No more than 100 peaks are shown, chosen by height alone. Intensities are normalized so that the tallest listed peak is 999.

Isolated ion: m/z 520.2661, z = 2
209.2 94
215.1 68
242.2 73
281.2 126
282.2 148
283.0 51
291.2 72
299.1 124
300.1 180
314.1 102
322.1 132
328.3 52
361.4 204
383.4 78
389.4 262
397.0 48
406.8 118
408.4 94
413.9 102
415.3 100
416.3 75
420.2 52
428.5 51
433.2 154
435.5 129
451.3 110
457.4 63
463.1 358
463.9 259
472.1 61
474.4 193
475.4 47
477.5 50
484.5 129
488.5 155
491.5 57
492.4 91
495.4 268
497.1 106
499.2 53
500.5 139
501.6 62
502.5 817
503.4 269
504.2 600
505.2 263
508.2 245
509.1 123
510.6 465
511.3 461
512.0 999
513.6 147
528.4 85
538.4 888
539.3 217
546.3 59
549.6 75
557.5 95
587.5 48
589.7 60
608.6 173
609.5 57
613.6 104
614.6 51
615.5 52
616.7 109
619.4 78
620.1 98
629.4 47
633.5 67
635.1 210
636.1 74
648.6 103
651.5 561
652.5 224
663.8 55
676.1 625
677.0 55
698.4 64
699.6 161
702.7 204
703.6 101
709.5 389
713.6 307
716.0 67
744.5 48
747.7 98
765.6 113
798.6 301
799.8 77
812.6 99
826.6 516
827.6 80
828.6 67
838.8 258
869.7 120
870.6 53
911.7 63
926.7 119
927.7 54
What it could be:
1) LGAFISEM[+15.9949]R | very high, 99%
PTMs: oxidation on M8 | Theoretical neutral mass: 1038.5168 Da | Error: +0.8 ppm | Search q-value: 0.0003 | Observed mass: 1038.518 Da | Order taken from the database: E7-R9
Peak annotations: 242.2 = b3+ | 389.4 = b4+ | 435.5 = y7++ | 451.3 = y3+ | 484.5 = b5-H2O+ | 502.5 = b5+ | 503.4 = b5+ iso1 | 511.3 = precursor-H2O++ | 538.4 = y4+ | 539.3 = y4+ iso1 | 633.5 = y5-H2O+ | 651.5 = y5+ | 652.5 = y5+ iso1 | 798.6 = y6+ | 799.8 = y6+ iso1 | 869.7 = y7+ | 870.6 = y7+ iso1 | 926.7 = y8+ | 927.7 = y8+ iso1

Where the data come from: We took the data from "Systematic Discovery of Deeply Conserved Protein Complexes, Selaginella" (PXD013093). Sample from Selaginella moellendorffii. Conditions of this sample: run type: fraction series; material: green tissue; extract: native protein extract, size exclusion chromatography; fraction: SEC fraction 30. Proteolytic enzyme: trypsin. Note that the instrument was Orbitrap Fusion Lumos. Expect fragment mass errors of up to 0.5 m/z.